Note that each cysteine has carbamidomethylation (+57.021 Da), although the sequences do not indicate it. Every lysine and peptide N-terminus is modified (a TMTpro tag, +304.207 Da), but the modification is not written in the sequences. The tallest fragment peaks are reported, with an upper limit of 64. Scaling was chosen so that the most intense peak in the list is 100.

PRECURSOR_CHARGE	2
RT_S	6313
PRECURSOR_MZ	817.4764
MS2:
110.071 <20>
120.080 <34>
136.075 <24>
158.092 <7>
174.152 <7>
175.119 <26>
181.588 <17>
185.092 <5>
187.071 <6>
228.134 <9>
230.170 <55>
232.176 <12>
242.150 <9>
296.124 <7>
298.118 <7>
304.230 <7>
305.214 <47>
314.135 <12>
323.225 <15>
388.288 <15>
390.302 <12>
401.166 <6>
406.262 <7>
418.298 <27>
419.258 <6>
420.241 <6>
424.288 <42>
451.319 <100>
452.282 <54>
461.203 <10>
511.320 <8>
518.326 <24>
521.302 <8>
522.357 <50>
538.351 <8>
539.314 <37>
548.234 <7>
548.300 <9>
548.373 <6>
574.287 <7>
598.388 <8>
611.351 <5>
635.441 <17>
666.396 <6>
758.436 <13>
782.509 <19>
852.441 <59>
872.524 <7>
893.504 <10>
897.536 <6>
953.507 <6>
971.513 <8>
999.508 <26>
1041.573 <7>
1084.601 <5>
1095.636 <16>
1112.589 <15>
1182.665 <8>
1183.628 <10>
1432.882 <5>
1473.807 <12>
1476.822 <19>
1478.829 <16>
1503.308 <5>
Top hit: FSPTDFLAK
ID confidence: 0.99
Mods: only the fixed ones
Explained intensity: 57%
Cleavages seen: 7 of 8
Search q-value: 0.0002
Source protein: Leucine-rich PPR motif-containing protein, mitochondrial (Lrpprc, Q6PB66)
Position in protein: 178-186
Organism: Mus musculus
Precursor neutral mass: 1632.938 Da
Order taken from the database: P3-T4
Annotation:
y1	451.319
b5	852.441
b1	452.282
y2	522.357
whole tag	305.214
a1	424.288
b2	539.314
immonium F	120.080
b6	999.508
y4	782.509
y3	635.441
y7	1095.636
b7	1112.589
internal-PTD	314.135
internal-PTDF	461.203
b8	1183.628
a2	511.320
y8	1182.665
b2-H2O	521.302
a6	971.513
internal-PTDFL	574.287
internal-PTD-H2O	296.124
y5	897.536
internal-SPTD	401.166
internal-SP	185.092
a7	1084.601

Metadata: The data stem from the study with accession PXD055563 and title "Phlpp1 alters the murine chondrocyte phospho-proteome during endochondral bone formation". The sample comes from Mus musculus. Sample details: material: chondrocytes; extract: total protein (unenriched); fraction: 07. Protease for the digest: trypsin. Spectra from Orbitrap Fusion Lumos.